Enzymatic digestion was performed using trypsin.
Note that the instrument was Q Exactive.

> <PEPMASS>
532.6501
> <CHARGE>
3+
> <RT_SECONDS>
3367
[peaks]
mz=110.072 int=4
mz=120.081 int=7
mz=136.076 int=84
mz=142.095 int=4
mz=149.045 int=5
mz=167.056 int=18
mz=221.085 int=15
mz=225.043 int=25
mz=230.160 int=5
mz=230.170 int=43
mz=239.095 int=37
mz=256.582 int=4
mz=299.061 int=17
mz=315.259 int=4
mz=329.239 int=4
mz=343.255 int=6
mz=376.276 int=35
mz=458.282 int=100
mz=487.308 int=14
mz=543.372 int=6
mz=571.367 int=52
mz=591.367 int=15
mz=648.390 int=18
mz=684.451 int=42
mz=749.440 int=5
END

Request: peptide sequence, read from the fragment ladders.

A neutral mass of 1594.928 Da follows from the precursor at m/z 532.6501 with charge 3+.

y ions: C-terminus first, starting mass water plus a proton (19.018):
y1 376.276: +357.258 = K(+229.16)
y3 591.367: +215.091 = possibly N + T, or Q + S (order not shown)
y4 648.390: +57.023 = G
y5 749.440: +101.050 = T
Whole peptide (MH+) minus the last y ion: 846.50 = an unassigned stretch

b series read N-terminus first; origin at a proton (1.007):
b1 343.255: +342.248 = L/I with the terminal +229.16
b2 458.282: +115.027 = D
b3 571.367: +113.085 = L/I
b4 684.451: +113.084 = L/I

Across the two ladders, b 684.451 to the complement of y 749.440: 163.05 = Y

Result: (+229.16)-LDLLYTG{215.091}K(+229.16), incomplete where a mass is shown. L stands for leucine or isoleucine, which have the same mass.

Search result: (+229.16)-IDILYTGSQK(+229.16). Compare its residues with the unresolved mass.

215.091 = SQ (calculated 215.091)
Peptide mass: 1594.934 Da (calculated).

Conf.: 99%
Peaks accounted for:
m/z 458.28: b2
m/z 136.08: imm. Y
m/z 571.37: b3
m/z 230.17: tag ion
m/z 684.45: b4
m/z 376.28: y1
m/z 648.39: y4
m/z 591.37: y3
m/z 487.31: y2-NH3
m/z 543.37: a3
m/z 343.26: b1
m/z 749.44: y5
m/z 315.26: a1